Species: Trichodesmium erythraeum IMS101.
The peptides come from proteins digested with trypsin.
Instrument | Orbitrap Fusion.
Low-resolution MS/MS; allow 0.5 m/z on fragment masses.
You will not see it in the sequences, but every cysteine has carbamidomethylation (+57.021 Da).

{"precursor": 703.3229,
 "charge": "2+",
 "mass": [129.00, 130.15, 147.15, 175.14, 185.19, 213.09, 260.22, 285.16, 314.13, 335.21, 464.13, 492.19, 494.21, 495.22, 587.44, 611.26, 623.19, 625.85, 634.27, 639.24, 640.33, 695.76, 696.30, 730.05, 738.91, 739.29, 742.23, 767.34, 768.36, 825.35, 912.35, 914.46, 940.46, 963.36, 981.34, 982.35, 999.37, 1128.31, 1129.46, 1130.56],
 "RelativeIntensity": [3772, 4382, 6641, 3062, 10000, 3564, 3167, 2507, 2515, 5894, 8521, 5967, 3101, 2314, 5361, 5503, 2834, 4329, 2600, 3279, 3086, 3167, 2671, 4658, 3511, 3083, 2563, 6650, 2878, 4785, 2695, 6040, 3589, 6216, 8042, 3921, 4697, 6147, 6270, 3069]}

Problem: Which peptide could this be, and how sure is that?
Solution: [Gln->pyro-Glu]-QENHFGESSFIK
Reliability: very strong
Other candidates: none in contention

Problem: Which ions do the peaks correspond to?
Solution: 147.15 is y1 | 260.22 is y2 | 494.21 is y4 | 767.34 is y7 | 914.46 is y8 | 492.19 is b4 | 639.24 is b5 | 696.30 is b6 | 825.35 is b7 | 912.35 is b8 | 999.37 is b9 | 129.00 is y1-H2O | 981.34 is b9-H2O | 213.09 is a2 | 611.26 is a5 | 768.36 is y7 M+1 | 982.35 is b9-H2O M+1

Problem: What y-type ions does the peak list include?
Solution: y1, y2, y4, y7 and y8.